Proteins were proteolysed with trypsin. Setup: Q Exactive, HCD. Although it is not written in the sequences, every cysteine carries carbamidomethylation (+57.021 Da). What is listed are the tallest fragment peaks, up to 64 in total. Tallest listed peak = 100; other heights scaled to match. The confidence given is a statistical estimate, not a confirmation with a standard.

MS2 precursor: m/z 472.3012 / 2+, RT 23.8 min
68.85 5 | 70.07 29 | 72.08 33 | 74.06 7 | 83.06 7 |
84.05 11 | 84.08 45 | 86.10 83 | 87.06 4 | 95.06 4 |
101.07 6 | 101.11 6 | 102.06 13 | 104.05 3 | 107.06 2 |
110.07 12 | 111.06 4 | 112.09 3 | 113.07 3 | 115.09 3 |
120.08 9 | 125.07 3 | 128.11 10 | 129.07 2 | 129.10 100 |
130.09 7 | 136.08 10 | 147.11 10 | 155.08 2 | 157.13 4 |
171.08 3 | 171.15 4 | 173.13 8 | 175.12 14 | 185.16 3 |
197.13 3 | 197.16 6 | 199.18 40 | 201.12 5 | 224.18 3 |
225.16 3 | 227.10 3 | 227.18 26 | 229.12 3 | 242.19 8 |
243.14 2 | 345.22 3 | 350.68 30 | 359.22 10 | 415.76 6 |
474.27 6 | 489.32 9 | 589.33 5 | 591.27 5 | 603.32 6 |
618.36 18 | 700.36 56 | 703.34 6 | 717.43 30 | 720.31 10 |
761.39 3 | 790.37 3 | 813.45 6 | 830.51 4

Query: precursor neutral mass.
942.588 Da [(m/z − 1.00728) × 2].

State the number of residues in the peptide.
It has 8 residues.

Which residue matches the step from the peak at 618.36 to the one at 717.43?
The distance between the peaks is 99.07, which fits the residue mass of valine (V), 99.07.

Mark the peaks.
147.11 -> y1 | 489.32 -> y4 | 618.36 -> y5 | 717.43 -> y6 | 359.22 -> y6++ | 830.51 -> y7 | 415.76 -> y7++ | 227.18 -> b2 | 129.10 -> y1-H2O | 130.09 -> y1-NH3 | 199.18 -> a2 | 72.08 -> imm V | 84.05 -> imm E-H2O | 84.08 -> imm K-NH3 | 86.10 -> imm L/I | 101.11 -> imm K | 102.06 -> imm E | 112.09 -> imm R-NH3

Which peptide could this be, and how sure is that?
LLVESVRK
Certainty: secure
Likely interfering peptide: KLPEELGR (2+, m/z 471.28): 175.12 -> y1 | 242.19 -> b2 | 345.22 -> y3 | 474.27 -> y4 | 700.36 -> y6 | 813.45 -> y7